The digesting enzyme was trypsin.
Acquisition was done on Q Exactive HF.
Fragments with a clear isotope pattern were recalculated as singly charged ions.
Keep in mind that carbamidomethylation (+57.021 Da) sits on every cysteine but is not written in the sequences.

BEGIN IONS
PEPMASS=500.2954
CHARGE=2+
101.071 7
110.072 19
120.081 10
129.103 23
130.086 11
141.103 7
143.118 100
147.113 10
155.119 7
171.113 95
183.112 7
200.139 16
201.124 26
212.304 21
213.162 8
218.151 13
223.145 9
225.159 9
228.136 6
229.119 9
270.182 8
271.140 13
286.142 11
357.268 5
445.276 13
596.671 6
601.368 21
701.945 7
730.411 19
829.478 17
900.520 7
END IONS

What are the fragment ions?
147.113	y1+ +K
218.151	y2+ +A
445.276	y4+ +NI
601.368	y6+ +GV
730.411	y7+ +Q(deam)
829.478	y8+ +V
900.520	y9+ +A
171.113	b2+ +VA
270.182	b3+ +V
129.103	y1-H2O+
130.086	y1-NH3+
200.139	y2-H2O+
201.124	y2-NH3+
143.118	a2+
228.136	int(NI)
229.119	int(VQ(deam))
271.140	int(GVN)
286.142	int(VQ(deam)G)

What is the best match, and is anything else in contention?
VAVQ(deam)GVNIAK
Assignment confidence: 99%

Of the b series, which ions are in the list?
b2 and b3.